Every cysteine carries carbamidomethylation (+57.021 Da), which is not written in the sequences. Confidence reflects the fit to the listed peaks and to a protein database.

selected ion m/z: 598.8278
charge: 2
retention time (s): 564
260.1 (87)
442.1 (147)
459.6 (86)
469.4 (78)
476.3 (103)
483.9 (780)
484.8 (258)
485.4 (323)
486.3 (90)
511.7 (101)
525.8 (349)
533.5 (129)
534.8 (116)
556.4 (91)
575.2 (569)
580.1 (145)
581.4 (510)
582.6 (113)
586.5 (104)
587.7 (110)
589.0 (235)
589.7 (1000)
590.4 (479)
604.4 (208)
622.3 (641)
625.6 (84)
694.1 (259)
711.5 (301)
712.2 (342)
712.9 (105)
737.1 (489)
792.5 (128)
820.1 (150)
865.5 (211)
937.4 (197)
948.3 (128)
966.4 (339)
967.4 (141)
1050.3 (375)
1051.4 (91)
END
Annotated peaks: 260.1 = y2 +IK; 485.4 = y4 +PQ; 622.3 = y5 +H; 737.1 = y6 +D; 865.5 = y7 +K; 966.4 = y8 +T; 483.9 = y8^2+; 533.5 = y9^2+ +V; 575.2 = b5; 712.2 = b6 +H; 937.4 = b8 +PQ; 469.4 = b8^2+; 1050.3 = b9 +I; 525.8 = b9^2+; 948.3 = y8-H2O; 442.1 = b4-H2O; 694.1 = b6-H2O; 589.7 = precursor-H2O^2+; 486.3 = y4 13C; 967.4 = y8 13C; 1051.4 = b9 13C
Hits:
1. MVTKDHPQIK	firm
Explained intensity: 66% | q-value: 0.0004 | Source protein: Probable tRNA sulfurtransferase (thiI, A0A2T5IR58) | Protein's organism: Trichococcus patagoniensis | Measured neutral mass: 1195.641 Da

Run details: Sample origin: Trichococcus patagoniensis. Sample details: strain: DSM 18806T; material: cells; treatment: growth at 30 °C; extract: French press lysate, in-gel tryptic digest; fraction: gel slice b. The enzyme used for digestion was trypsin. Spectra from LTQ Orbitrap, fragmentation method CID. The fragment scans are low resolution (about ±0.5 m/z).